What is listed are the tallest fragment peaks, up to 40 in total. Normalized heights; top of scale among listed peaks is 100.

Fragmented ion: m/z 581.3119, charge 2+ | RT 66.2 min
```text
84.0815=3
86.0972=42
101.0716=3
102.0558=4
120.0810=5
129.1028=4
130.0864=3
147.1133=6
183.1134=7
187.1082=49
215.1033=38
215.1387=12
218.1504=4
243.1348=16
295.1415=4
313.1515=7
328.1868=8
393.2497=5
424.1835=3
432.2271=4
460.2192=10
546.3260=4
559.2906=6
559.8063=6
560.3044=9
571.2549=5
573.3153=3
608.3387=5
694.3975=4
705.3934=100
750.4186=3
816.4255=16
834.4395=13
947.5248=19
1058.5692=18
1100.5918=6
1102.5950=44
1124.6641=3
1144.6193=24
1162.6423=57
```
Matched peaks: 147.1133: y1 | 393.2497: y3 | 608.3387: y5 | 705.3934: y6 | 834.4395: y7 | 947.5248: y8 | 215.1033: b2 | 328.1868: b3 | 129.1028: y1-H2O | 130.0864: y1-NH3 | 816.4255: y7-H2O | 187.1082: a2 | 215.1387: int. IE-CO | 243.1348: int. IE | 295.1415: int. PSQ-H2O | 313.1515: int. PSQ | 460.2192: int. PSQF | 559.2906: int. PSQFV | 84.0815: immonium K-NH3 | 86.0972: immonium L/I | 101.0716: immonium Q | 102.0558: immonium E | 120.0810: immonium F
First choice: DVIEPSQFVK (near certain, 99%)
Modifications: none
Chemical formula: C53H84N12O17
Calculated monoisotopic mass: 1160.6077 Da
Measured neutral mass: 1160.609 Da
Residues whose order the peaks leave open: D1-V2, S6-Q7, F8-V9

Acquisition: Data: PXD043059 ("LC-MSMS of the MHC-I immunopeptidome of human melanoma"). The analysed material came from Homo sapiens. The sample: extract: MHC class I immunoprecipitated peptides. Note that the peptides were measured with no protease digestion. The experiment used orbitrap as its mass spectrometer.